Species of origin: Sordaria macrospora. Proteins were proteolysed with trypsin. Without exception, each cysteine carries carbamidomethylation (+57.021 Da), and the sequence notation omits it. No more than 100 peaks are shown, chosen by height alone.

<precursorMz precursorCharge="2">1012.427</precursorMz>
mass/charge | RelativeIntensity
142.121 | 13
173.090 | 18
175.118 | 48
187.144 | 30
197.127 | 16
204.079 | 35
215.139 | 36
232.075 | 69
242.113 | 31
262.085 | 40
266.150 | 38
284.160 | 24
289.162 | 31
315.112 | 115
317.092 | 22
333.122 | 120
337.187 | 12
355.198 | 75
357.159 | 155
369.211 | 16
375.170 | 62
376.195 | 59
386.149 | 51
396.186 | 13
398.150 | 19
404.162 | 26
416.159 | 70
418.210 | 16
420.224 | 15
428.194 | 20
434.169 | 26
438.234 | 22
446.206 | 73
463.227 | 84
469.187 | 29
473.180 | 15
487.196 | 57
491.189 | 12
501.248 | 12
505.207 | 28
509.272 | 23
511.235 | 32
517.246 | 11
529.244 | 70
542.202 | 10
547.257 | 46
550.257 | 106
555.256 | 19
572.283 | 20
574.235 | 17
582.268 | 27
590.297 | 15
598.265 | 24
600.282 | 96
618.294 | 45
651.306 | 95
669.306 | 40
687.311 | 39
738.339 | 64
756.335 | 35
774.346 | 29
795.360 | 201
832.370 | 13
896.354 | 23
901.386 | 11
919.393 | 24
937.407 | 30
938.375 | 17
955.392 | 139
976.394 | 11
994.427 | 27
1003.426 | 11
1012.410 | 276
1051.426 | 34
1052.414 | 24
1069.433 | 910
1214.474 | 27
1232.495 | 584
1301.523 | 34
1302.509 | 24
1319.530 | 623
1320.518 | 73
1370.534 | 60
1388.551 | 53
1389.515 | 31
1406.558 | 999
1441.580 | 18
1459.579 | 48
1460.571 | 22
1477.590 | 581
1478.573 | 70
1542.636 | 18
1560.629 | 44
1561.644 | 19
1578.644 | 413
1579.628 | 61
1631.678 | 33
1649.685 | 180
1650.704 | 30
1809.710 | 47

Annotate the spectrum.
175.118 y1
289.162 y2
376.195 y3
463.227 y4
550.257 y5
651.306 y6
738.339 y7
795.360 y8
955.392 y9
1069.433 y11
1232.495 y12
1319.530 y13
1406.558 y14
1477.590 y15
1578.644 y16
1649.685 y17
1809.710 y18
215.139 b2
375.170 b3
446.206 b4
547.257 b5
618.294 b6
1051.426 y11-H2O
1052.414 y11-NH3
1301.523 y13-H2O
1302.509 y13-NH3
1388.551 y14-H2O
1459.579 y15-H2O
1560.629 y16-H2O
1631.678 y17-H2O
896.354 y18-H2O(2+)
197.127 b2-H2O
357.159 b3-H2O
428.194 b4-H2O
529.244 b5-H2O
600.282 b6-H2O
687.311 b7-H2O
774.346 b8-H2O
937.407 b9-H2O
994.427 b10-H2O
187.144 a2
418.210 a4
590.297 a6
1003.426 precursor-H2O(2+)
173.090 internal-AT
204.079 internal-CA-CO
232.075 internal-CA
262.085 internal-TC
315.112 internal-TCA-H2O
333.122 internal-TCA
404.162 internal-CATA
434.169 internal-TCAT
1460.571 y15-H2O+i
1561.644 y16-H2O+i

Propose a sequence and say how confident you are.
{"LTCATASSYGGCGSTSSSNR": "99%"}

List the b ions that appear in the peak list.
b2, b3, b4, b5 and b6.

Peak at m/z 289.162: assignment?
m/z 289.162 is identified as y2, representing the last 2 residues (NR), charge 1+.